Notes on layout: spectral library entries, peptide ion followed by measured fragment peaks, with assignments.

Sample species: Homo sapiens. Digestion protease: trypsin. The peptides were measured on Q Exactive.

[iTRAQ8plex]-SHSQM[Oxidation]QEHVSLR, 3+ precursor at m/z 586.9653
110.07 (0.613) <Imm-H>
141.09 (0.141)
143.10 (0.225)
145.10 (0.217)
145.11 (0.071)
147.11 (0.084)
158.08 (0.127)
159.10 (0.160)
160.09 (0.787)
161.11 (0.189)
162.09 (0.970)
163.10 (1.000)
163.11 (0.257)
175.12 (0.257) <y1>
201.18 (0.485)
203.18 (0.113)
219.19 (0.294)
221.19 (0.100)
251.16 (0.093)
265.15 (0.117) <b2++>
299.66 (0.083) <b3-H2O++>
305.21 (0.119)
308.67 (0.108) <b3++>
323.22 (0.194)
363.69 (0.073) <b4-H2O++>
374.23 (0.171)
376.25 (0.087)
392.24 (0.163) <b1>
451.32 (0.097)
473.80 (0.085)
474.30 (0.161) <y4>
529.30 (0.106) <b2>
537.83 (0.197)
611.36 (0.225) <y5>
680.38 (0.120)
728.41 (0.109)
771.44 (0.086)
868.46 (0.077) <y7>
951.51 (0.109)
1313.71 (0.072)
Match probability: 99%